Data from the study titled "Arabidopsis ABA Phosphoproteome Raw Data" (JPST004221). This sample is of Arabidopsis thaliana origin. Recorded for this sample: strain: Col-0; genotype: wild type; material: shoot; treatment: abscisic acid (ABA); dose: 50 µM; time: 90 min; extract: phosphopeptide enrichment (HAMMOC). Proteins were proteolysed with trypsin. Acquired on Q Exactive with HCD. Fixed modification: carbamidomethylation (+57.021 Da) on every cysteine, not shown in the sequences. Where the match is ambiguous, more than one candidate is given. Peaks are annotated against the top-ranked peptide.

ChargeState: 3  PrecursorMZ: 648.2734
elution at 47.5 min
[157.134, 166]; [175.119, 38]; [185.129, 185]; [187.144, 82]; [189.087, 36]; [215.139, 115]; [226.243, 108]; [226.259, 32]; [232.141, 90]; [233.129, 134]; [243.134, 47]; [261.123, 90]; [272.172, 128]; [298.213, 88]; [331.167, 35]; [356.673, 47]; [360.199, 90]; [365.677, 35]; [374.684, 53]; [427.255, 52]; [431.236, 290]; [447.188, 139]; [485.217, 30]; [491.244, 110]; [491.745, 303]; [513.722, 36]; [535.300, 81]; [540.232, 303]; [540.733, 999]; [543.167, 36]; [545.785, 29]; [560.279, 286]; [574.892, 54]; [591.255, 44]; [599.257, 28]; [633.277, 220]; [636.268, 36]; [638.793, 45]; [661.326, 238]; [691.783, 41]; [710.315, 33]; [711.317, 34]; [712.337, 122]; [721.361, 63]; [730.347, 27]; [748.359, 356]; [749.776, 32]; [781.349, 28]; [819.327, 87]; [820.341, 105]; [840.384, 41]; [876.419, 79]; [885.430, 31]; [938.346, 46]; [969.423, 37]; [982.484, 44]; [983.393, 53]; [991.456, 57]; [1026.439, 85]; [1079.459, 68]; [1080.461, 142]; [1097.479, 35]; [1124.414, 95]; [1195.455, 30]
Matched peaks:
y1: 175.119
y2: 232.141
y3: 360.199
y4: 431.236
y5: 560.279
y6: 661.326
y6++: 331.167
y7: 748.359
y7++: 374.684
y9: 876.419
b2: 185.129
b3: 298.213
b4: 427.255
b9: 938.346
b11: 1124.414
b12: 1195.455
y7-H2O: 730.347
y7-H2O++: 365.677
y15-H2O++: 749.776
b10-H3PO4: 969.423
b11-H3PO4: 1026.439
b12-H3PO4: 1097.479
a2: 157.134
Interpretation: ALLEGGS[+79.9663]DDEGASTEAQGR - high
Modifications: phosphorylation on S7; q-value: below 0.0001; Neutral mass: 1941.798 Da; Order not shown by the fragments: A1-L2, G5-D9